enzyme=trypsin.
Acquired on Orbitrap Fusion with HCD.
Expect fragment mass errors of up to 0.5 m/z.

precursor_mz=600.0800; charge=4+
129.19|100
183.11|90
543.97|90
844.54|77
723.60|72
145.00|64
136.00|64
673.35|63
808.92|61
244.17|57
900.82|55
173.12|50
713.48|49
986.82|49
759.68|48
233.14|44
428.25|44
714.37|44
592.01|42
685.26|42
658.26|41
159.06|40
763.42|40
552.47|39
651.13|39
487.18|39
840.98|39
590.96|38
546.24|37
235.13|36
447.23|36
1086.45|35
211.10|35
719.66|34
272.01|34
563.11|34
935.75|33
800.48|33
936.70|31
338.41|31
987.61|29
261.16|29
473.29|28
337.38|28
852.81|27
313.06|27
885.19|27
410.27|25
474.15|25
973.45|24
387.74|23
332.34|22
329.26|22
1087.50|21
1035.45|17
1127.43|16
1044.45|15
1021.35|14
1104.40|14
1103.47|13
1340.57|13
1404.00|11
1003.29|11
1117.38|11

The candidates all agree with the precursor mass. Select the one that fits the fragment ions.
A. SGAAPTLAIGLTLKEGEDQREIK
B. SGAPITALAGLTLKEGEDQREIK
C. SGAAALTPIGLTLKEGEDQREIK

Option B. Matched b and y ions: 10 for A, 15 for B and 9 for C.

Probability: 99%
Peak annotations: 129.19: y1-H2O+; 723.60: y12++; 145.00: b2+; 673.35: y5+; 808.92: y14++; 900.82: y16++; 713.48: b21+++; 986.82: y18++; 658.26: y18+++; 552.47: y9++; 563.11: y15+++; 337.38: y5++; 313.06: b4+; 1127.43: y21++; 1103.47: y9+; 1117.38: b22-H2O++